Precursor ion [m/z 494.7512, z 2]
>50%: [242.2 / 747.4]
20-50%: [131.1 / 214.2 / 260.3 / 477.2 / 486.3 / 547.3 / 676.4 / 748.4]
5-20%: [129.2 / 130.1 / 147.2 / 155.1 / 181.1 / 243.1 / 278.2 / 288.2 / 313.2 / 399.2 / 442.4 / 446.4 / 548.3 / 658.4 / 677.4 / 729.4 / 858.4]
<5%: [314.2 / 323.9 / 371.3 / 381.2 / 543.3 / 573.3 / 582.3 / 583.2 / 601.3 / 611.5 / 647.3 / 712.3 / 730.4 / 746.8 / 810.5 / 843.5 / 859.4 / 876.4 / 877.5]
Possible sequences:
  [Delta:H(2)C(2)]-SQAETGEIK (high, 90%)
Explained intensity: 71% | Bonds covered: 6 of 8 | Source protein: Ribulose bisphosphate carboxylase large chain (rbcL, O03042) | Location: 228-236 | Order not fixed by the main ion series: S1-Q2, G6-E7
Fragment assignments:
mz,ion
129.2,y1-H2O
147.2,y1
214.2,a2
242.2,b2
260.3,y2
313.2,b3
371.3,y3-H2O
442.4,b4
446.4,y4
543.3,b5
547.3,y5
548.3,y5 M+1
582.3,b6-H2O
658.4,y6-H2O
676.4,y6
677.4,y6 M+1
712.3,b7-NH3
729.4,b7
747.4,y7
748.4,y7 M+1
858.4,y8-NH3
859.4,y8-NH3 M+1

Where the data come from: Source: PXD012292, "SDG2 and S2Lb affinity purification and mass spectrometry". Sample source (organism): Arabidopsis thaliana. Conditions of this sample: material: seedlings; time: 10 days old. Protease for the digest: trypsin. Spectra were acquired on Orbitrap Fusion. Expect fragment mass errors of up to 0.5 m/z.